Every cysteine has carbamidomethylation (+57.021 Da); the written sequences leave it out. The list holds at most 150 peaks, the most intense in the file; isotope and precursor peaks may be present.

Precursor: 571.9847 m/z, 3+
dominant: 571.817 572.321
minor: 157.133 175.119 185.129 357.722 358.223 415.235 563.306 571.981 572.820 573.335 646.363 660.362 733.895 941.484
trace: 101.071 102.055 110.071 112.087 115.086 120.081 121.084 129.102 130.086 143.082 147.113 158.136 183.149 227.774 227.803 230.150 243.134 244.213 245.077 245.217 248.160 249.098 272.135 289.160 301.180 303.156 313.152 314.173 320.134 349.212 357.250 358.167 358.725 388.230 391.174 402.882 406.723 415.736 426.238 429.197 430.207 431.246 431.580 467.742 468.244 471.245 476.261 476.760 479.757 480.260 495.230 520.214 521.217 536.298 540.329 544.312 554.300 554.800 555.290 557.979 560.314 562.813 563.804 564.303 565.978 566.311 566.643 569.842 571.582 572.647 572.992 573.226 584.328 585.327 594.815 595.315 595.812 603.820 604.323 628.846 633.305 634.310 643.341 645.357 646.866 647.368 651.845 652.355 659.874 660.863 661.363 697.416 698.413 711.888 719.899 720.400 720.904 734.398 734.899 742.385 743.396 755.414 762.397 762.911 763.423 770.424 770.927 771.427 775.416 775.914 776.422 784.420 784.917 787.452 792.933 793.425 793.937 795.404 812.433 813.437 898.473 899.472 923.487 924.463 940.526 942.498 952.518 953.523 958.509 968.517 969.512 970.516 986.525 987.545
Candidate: HGRTETIRPASIFTK (99%)
Theoretical neutral mass: 1712.9322 Da | Organism: Mus musculus | Observed mass: 1712.932 Da
Ions assigned:
ion	m/z
y1	147.11
y2	248.16
b7	795.40
b8(2+)	476.26
b11(2+)	603.82
b12(2+)	660.36
b13(2+)	733.90
b14(2+)	784.42
y1-H2O	129.10
y1-NH3	130.09
y2-H2O	230.15
b8-NH3(2+)	467.74
b11-H2O(2+)	594.82
b12-NH3(2+)	651.85
b14-H2O(2+)	775.42
p-H2O(3+)	565.98
p(3+)	571.98
E immonium	102.06
H immonium	110.07
R-NH3 immonium	112.09
F immonium	120.08
F immonium M+1	121.08
b8-NH3(2+) M+1	468.24
b8(2+) M+1	476.76
p-H2O(3+) M+1	566.31
p-H2O(3+) M+2	566.64
b11-H2O(2+) M+1	595.32
b11-H2O(2+) M+2	595.81
b11(2+) M+1	604.32
b12(2+) M+1	660.86
b12(2+) M+2	661.36
b13(2+) M+1	734.40
b13(2+) M+2	734.90
b14-H2O(2+) M+1	775.91
b14-H2O(2+) M+2	776.42
b14(2+) M+1	784.92

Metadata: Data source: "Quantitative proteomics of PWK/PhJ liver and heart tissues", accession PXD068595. Sample species: Mus musculus. Study of the PWK/PhJ mouse as a model of diet-induced steatohepatitis with cardiac dysfunction. Male and female mice housed at thermoneutral or room temperature were fed chow or Western diet, and liver and heart tissues were profiled by label-free proteomics. Sample conditions: strain: PWK/PhJ; material: heart. The digest was prepared with trypsin. These are HCD spectra acquired on Orbitrap Exploris 480.